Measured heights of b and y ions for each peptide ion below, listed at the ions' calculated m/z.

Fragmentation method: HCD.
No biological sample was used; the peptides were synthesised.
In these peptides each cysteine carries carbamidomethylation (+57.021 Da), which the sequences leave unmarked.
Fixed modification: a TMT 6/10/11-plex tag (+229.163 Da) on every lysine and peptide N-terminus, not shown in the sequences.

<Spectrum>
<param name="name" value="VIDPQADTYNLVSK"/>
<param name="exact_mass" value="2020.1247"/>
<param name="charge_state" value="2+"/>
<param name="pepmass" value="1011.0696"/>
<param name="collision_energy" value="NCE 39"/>
<mz>329.239 376.276 442.323 463.308 557.350 562.376 654.402 675.460 782.461 789.503 853.498 952.567 968.525 1053.614 1168.641 1232.636 1239.678 1346.679 1464.790</mz>
<intensity>46 19 20 30 100 13 2 5 6 6 3 4 6 9 3 2 4 2 10</intensity>
<annotation>"b1" "y1" "b2" "y2" "b3" "y3" "b4" "y4" "b5" "y5" "b6" "y6" "b7" "y7" "y8" "b9" "y9" "b10" "y11"</annotation>
</Spectrum>

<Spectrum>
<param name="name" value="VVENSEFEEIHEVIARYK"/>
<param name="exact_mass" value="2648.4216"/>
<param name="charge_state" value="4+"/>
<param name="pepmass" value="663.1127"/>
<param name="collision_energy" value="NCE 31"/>
<mz>329.239 376.276 415.582 428.307 440.284 453.277 489.819 496.291 539.305 554.340 557.350 588.328 622.869 631.342 660.353 671.393 679.411 704.371 743.933 758.425 808.454 836.407 881.988 887.467 946.509 990.025 1034.536 1163.578 1292.621 1405.705</mz>
<intensity>8 18 28 12 3 12 13 9 12 35 21 37 100 8 9 26 45 3 54 29 71 4 70 75 8 6 12 10 18 6</intensity>
<annotation>"b1" "y1" "y8+++" "b2" "y5++" "y9+++" "y6++" "y10+++" "y11+++" "y7++" "b3" "y12+++" "y8++" "y13+++" "y14+++" "b4" "y9++" "b16+++" "y10++" "b5" "y11++" "b12++" "y12++" "b6" "y13++" "y14++" "b7" "b8" "b9" "b10"</annotation>
</Spectrum>

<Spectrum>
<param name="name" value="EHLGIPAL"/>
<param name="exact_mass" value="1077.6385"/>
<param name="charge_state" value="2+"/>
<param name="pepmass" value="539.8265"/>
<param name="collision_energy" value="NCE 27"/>
<mz>203.139 300.192 333.692 390.234 413.276 438.761 474.279 496.272 609.356 666.377 779.461</mz>
<intensity>3 100 13 27 2 8 19 5 5 19 92</intensity>
<annotation>"y2" "y3" "b4++" "b5++" "y4" "b6++" "b7++" "b2" "b3" "b4" "b5"</annotation>
</Spectrum>

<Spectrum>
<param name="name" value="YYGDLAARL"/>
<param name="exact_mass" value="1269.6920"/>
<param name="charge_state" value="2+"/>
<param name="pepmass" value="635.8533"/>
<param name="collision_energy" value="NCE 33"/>
<mz>132.102 272.184 288.203 359.240 393.234 430.277 543.361 556.297 570.306 613.318 658.388 715.410 728.345 841.429 878.473 912.466 983.504</mz>
<intensity>3 2 3 2 29 21 97 14 44 5 2 10 100 21 21 20 10</intensity>
<annotation>"y1" "y5++" "y2" "y3" "b1" "y4" "y5" "b2" "b8++" "b3" "y6" "y7" "b4" "b5" "y8" "b6" "b7"</annotation>
</Spectrum>

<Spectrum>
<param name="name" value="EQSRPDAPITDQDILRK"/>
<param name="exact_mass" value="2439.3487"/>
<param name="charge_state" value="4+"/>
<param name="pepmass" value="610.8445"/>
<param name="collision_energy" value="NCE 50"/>
<mz>266.692 323.234 359.213 365.706 376.276 379.776 414.232 471.746 487.271 501.319 507.264 532.377 555.791 558.832 574.303 609.356 612.333 662.857 665.898 720.370 730.405 749.943 758.545 841.913 873.572 942.484 1001.630 1013.521 1116.657 1217.705 1324.706</mz>
<intensity>1 1 39 13 41 25 2 100 33 14 27 2 12 1 17 5 5 2 2 11 2 2 6 5 1 8 4 2 1 4 1</intensity>
<annotation>"y2++" "y3++" "b1" "b4++" "y1" "y4++" "b5++" "b6++" "b2" "y6++" "b7++" "y2" "b8++" "y7++" "b3" "y8++" "b9++" "b10++" "y9++" "b11++" "b4" "y11++" "y4" "b13++" "y5" "b6" "y6" "b7" "y7" "y8" "b10"</annotation>
</Spectrum>

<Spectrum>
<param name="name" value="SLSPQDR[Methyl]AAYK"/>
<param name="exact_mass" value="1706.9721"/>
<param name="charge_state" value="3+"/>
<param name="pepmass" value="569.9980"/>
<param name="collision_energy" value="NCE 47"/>
<mz>317.202 376.276 426.269 430.286 483.782 517.318 539.339 596.338 610.376 639.854 681.413 696.396 742.430 857.457</mz>
<intensity>47 42 22 46 3 100 35 3 38 4 29 8 7 18</intensity>
<annotation>"b1" "y1" "y5++" "b2" "y6++" "b3" "y2" "y8++" "y3" "y9++" "y4" "y10++" "b5" "b6"</annotation>
</Spectrum>

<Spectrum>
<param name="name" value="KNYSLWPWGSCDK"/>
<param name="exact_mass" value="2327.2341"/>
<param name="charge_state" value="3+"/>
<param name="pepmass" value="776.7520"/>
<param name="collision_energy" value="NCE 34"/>
<mz>351.239 376.276 432.771 476.287 491.237 491.303 532.829 539.763 587.428 625.869 632.803 651.333 674.395 701.471 738.365 767.435 795.387 795.945 864.534 951.566 976.990 981.466 1064.651 1078.519 1250.730 1264.598</mz>
<intensity>2 38 8 53 5 8 100 46 3 83 7 10 7 2 14 4 47 3 2 9 2 14 18 43 11 3</intensity>
<annotation>"b2++" "y1" "b3++" "b4++" "y6++" "y2" "b5++" "y7++" "b1" "b6++" "y8++" "y3" "b7++" "b2" "y4" "b8++" "y5" "b9++" "b3" "b4" "b12++" "y6" "b5" "y7" "b6" "y8"</annotation>
</Spectrum>

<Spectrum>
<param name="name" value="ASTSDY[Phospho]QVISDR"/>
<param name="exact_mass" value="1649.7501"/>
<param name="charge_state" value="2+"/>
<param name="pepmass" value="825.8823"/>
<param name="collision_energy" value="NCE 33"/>
<mz>175.119 290.146 301.207 377.178 388.239 489.287 490.262 576.319 589.330 691.346 717.389 934.376 960.419 1062.434 1075.446 1161.503 1162.478 1263.525 1274.587 1350.557 1476.646</mz>
<intensity>100 10 42 42 20 16 15 8 5 43 3 5 22 12 2 12 16 5 10 9 12</intensity>
<annotation>"y1" "y2" "b1" "y3" "b2" "b3" "y4" "b4" "y5" "b5" "y6" "b6" "y7" "b7" "y8" "b8" "y9" "y10" "b9" "y11" "b11"</annotation>
</Spectrum>

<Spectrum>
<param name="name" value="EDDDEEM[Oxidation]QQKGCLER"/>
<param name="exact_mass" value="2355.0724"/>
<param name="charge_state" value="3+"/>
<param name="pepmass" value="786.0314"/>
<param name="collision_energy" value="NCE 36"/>
<mz>175.119 304.162 359.213 417.246 474.240 496.281 560.311 577.276 589.267 624.340 634.298 697.858 704.294 762.379 826.900 833.336 861.898 884.414 941.927 962.379 970.424 999.441 1026.966 1091.488 1109.414 1119.614</mz>
<intensity>96 8 24 8 52 12 12 4 68 20 28 8 100 8 20 48 8 12 8 56 4 4 8 24 4 4</intensity>
<annotation>"y1" "y2" "b1" "y3" "b2" "y6++" "y7++" "y4" "b3" "y8++" "y5" "y9++" "b4" "y10++" "y11++" "b5" "b10++" "y12++" "y13++" "b6" "b12++" "y14++" "b13++" "b14++" "b7" "y7"</annotation>
</Spectrum>

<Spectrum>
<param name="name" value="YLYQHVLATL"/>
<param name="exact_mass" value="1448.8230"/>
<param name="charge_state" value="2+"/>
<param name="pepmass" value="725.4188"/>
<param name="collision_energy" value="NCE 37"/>
<mz>233.150 393.234 467.753 506.318 517.287 573.829 609.348 669.381 797.440 934.498 1033.567</mz>
<intensity>7 7 100 19 28 7 2 23 88 8 1</intensity>
<annotation>"y2" "b1" "b5++" "b2" "b6++" "b7++" "b8++" "b3" "b4" "b5" "b6"</annotation>
</Spectrum>

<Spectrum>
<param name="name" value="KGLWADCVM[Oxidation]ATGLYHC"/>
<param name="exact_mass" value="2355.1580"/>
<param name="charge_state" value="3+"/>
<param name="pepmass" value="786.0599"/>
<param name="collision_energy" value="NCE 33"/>
<mz>179.048 294.218 316.107 322.728 379.270 472.310 479.171 507.829 565.342 587.428 645.357 649.276 694.892 750.324 757.534 768.409 803.928 821.361 854.452 882.963 939.505 943.613 968.396 1021.036 1129.677 1388.776</mz>
<intensity>31 3 100 3 16 19 26 14 76 5 52 8 50 8 5 34 21 8 14 44 21 5 4 10 5 3</intensity>
<annotation>"y1" "b1++" "y2" "b2++" "b3++" "b4++" "y3" "b5++" "b6++" "b1" "b7++" "y5" "b8++" "y6" "b3" "b9++" "b10++" "y7" "b11++" "b12++" "b13++" "b4" "y8" "b14++" "b6" "b8"</annotation>
</Spectrum>

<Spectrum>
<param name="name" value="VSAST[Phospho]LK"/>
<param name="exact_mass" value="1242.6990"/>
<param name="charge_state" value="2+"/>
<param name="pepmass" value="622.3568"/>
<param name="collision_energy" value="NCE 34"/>
<mz>329.239 376.276 416.271 487.308 489.360 574.340</mz>
<intensity>100 86 21 31 87 23</intensity>
<annotation>"b1" "y1" "b2" "b3" "y2" "b4"</annotation>
</Spectrum>